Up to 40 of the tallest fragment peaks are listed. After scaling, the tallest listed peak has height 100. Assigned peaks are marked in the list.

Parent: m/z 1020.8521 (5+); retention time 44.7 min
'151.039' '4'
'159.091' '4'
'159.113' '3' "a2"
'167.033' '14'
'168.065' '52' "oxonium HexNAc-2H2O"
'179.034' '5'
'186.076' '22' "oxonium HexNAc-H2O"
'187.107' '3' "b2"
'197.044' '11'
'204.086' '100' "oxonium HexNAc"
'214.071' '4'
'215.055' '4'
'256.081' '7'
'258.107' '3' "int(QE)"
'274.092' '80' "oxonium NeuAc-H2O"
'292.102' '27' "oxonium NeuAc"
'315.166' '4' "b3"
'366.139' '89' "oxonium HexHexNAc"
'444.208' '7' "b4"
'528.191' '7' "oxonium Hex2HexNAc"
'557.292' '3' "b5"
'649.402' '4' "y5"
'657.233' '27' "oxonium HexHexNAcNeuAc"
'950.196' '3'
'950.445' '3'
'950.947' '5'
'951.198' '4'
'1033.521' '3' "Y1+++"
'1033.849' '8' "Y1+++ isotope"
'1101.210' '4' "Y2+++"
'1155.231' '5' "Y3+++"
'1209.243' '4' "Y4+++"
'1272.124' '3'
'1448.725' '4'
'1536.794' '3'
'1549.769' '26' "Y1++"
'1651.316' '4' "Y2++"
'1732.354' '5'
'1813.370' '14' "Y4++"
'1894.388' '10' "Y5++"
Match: SVQEIQATFFYFTPN(+2204.77)KTEDTIFLR
Est. probability: 90%
Modified residues: an N-glycan of composition HexNAc4Hex5NeuAc2 on N15; Calculated mass: 5099.2215 Da; Mass error: +0.5 ppm; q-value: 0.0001

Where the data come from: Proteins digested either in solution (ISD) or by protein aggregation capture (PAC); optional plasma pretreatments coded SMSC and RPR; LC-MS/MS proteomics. Recorded for this sample: material: plasma. enzyme=trypsin. Precursor fragmentation: HCD.